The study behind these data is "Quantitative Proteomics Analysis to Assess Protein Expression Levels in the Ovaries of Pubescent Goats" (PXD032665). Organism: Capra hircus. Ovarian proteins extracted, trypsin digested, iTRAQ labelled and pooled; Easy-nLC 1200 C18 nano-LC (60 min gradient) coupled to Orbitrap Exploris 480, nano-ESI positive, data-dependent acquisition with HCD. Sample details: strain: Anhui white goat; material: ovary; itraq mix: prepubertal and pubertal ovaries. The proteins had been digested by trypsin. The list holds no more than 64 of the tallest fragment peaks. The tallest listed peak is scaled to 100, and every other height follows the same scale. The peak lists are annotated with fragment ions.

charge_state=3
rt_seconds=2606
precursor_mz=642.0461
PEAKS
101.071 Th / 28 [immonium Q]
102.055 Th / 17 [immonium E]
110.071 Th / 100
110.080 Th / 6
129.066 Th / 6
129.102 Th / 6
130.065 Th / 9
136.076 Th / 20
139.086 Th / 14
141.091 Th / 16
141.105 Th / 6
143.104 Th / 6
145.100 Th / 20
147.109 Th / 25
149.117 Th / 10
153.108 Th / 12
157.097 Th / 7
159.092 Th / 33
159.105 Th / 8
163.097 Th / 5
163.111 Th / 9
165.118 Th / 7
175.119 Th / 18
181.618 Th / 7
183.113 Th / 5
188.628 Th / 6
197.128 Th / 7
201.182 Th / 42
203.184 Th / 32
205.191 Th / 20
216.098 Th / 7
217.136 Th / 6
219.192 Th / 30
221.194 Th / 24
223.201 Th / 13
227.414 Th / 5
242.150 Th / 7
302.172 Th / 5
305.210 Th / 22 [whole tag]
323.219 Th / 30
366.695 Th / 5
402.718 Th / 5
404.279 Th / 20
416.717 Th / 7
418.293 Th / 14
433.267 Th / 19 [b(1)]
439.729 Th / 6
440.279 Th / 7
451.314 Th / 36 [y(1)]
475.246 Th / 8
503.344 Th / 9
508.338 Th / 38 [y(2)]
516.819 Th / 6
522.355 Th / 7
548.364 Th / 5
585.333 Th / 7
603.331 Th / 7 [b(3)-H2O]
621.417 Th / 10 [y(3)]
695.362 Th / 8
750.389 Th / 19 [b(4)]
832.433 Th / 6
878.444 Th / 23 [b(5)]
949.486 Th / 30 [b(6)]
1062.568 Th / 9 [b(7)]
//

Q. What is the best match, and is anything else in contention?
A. (+304.21)-QSTEQAIQLLGK(+304.21), probability 0.99

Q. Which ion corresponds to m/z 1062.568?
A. What appears at m/z 1062.568 is b(7), namely the first 7 residues (QSTEQAI), charge 1+.

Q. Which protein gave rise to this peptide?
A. Iduronate 2-sulfatase (IDS, A0A452E856), residues 204 to 215; the same sequence is also encoded elsewhere (other genes: 2).

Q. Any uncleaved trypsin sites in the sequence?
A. Missed cleavages: none.

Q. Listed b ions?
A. b1, b4, b5, b6 and b7.